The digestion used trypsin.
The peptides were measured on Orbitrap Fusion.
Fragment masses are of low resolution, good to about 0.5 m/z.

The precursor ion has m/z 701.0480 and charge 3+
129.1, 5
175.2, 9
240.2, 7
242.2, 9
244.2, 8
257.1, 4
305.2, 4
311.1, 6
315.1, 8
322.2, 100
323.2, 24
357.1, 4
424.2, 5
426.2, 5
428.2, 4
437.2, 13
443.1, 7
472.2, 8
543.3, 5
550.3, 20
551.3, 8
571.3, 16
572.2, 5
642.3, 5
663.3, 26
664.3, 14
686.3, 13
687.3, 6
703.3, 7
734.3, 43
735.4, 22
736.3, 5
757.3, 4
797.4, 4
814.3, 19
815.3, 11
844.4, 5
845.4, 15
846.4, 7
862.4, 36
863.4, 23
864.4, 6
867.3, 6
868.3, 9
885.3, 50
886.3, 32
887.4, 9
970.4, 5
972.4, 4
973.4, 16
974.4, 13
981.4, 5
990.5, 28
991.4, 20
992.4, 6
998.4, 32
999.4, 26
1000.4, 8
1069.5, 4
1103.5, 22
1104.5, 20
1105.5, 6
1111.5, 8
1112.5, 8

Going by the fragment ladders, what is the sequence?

The precursor, m/z 701.0480 with charge state 3+, has neutral mass 2100.122 Da.

Starting from water plus a proton (19.018), the y series reads from the C-terminus:
y1 175.2: +156.2 = R
y2 322.2: +147.0 = F
y3 437.2: +115.0 = D
y4 550.3: +113.1 = L/I
y5 663.3: +113.0 = L/I
y6 734.3: +71.0 = A
y7 862.4: +128.1 = K/Q
y8 990.5: +128.1 = K/Q
y9 1103.5: +113.0 = L/I
Last y ion to MH+: 997.6 = an unassigned stretch

b fragments, read from the N-terminus, starting with one proton (1.007):
b2 244.2: +243.2 = tentatively D + K/Q, or E + N, or G + W, or R + S, order unknown
b3 357.1: +112.9 = L/I
b4 472.2: +115.1 = D
b5 571.3: +99.1 = V
b6 686.3: +115.0 = D
b7 814.3: +128.0 = K/Q
b8 885.3: +71.0 = A
b9 998.4: +113.1 = L/I
b10 1111.5: +113.1 = L/I

Partial sequence: <gap 243.2>LDVD(K/Q)ALL(K/Q)(K/Q)ALLDFR. L = Leu or Ile.

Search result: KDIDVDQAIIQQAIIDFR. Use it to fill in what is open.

243.2 Da is KD, whose residues add up to 243.122.
Its calculated mass is 2100.122 Da, and the precursor gives 2100.122.

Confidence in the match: very high
Marked peaks: 175.2 [y1]; 244.2 [b2]; 305.2 [y2-NH3]; 322.2 [y2]; 357.1 [b3]; 437.2 [y3]; 443.1 [b8++]; 472.2 [b4]; 550.3 [y4]; 551.3 [y4 isotope]; 571.3 [b5]; 572.2 [b5 isotope]; 663.3 [y5]; 664.3 [y5 isotope]; 686.3 [b6]; 687.3 [b6 isotope]; 734.3 [y6]; 735.4 [y6 isotope]; 797.4 [b7-NH3]; 814.3 [b7]; 844.4 [y7-H2O]; 845.4 [y7-NH3]; 846.4 [y7-NH3 isotope]; 862.4 [y7]; 863.4 [y7 isotope]; 867.3 [b8-H2O]; 868.3 [b8-NH3]; 885.3 [b8]; 886.3 [b8 isotope]; 972.4 [y8-H2O]; 973.4 [y8-NH3]; 981.4 [b9-NH3]; 990.5 [y8]; 991.4 [y8 isotope]; 998.4 [b9]; 999.4 [b9 isotope]; 1103.5 [y9]; 1111.5 [b10]